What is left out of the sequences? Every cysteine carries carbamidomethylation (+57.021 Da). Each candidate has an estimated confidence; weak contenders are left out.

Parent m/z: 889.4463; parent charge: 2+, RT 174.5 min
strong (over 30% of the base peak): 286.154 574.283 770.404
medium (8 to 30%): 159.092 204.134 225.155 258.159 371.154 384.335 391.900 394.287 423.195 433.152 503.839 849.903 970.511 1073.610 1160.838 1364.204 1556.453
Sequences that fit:
* VWMDLYSLPVPGTDGK (probable)
Formula: C82H124N18O24S; Theoretical neutral mass: 1776.8757 Da; Precursor error: +1.3 ppm; Intensity explained: 60%; Backbone bonds with an ion: 4 of 15; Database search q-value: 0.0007; Organism: Physcomitrium patens; Order taken from the database: V1-W2, M3-L8, P9-V10, P11-D14, G15-K16
Matched peaks:
y6	574.283
y8	770.404
b2	286.154
a2	258.159
internal-WMD	433.152
internal-PGTD	371.154
imm(W)	159.092
y2	204.134

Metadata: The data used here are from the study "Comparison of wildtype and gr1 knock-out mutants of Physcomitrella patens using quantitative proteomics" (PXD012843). Species: Physcomitrium patens. Sample conditions: material: protonema; treatment: high light; time: 1 h; mixed genotypes: wild type background (plastid roGFP2 sensor line) and gr1 knockout. Proteolysis: trypsin. Note that the data were acquired on Q Exactive with HCD fragmentation.